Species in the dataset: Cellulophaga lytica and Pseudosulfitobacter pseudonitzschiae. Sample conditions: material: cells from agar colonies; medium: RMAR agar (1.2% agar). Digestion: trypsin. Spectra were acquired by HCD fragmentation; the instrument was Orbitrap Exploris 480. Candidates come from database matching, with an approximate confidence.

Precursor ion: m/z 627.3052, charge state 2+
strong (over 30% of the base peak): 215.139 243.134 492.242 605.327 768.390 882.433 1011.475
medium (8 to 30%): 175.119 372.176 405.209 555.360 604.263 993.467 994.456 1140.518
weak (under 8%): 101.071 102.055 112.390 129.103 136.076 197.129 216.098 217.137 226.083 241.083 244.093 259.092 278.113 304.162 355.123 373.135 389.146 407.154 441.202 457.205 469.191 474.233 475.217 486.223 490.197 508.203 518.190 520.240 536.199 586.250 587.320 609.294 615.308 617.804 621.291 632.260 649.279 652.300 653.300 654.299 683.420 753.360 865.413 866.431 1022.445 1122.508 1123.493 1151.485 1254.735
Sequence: LEENYISTER
Posterior probability: 0.99
Competing matches: n/a
Modified residues: none; Molecular formula: C53H84N14O21; Monoisotopic mass: 1252.5935 Da; Bonds covered: 9 of 9; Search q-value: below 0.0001
Assigned peaks: 175.119 = y(1), 304.162 = y(2), 405.209 = y(3), 492.242 = y(4), 605.327 = y(5), 768.390 = y(6), 882.433 = y(7), 1011.475 = y(8), 1140.518 = y(9), 243.134 = b(2), 372.176 = b(3), 486.223 = b(4), 649.279 = b(5), 474.233 = y(4)-H2O, 475.217 = y(4)-NH3, 587.320 = y(5)-H2O, 865.413 = y(7)-NH3, 993.467 = y(8)-H2O, 994.456 = y(8)-NH3, 1122.508 = y(9)-H2O, 1123.493 = y(9)-NH3, 469.191 = b(4)-NH3, 632.260 = b(5)-NH3, 215.139 = a(2), 621.291 = a(5), 216.098 = int(EN-CO), 226.083 = int(EN-H2O), 241.083 = int(EE-H2O), 244.093 = int(EN), 259.092 = int(EE), 278.113 = int(NY), 355.123 = int(EEN-H2O), 373.135 = int(EEN), 389.146 = int(ENY-H2O), 407.154 = int(ENY), 520.240 = int(ENYI), 536.199 = int(EENY), 102.055 = imm(E), 136.076 = imm(Y)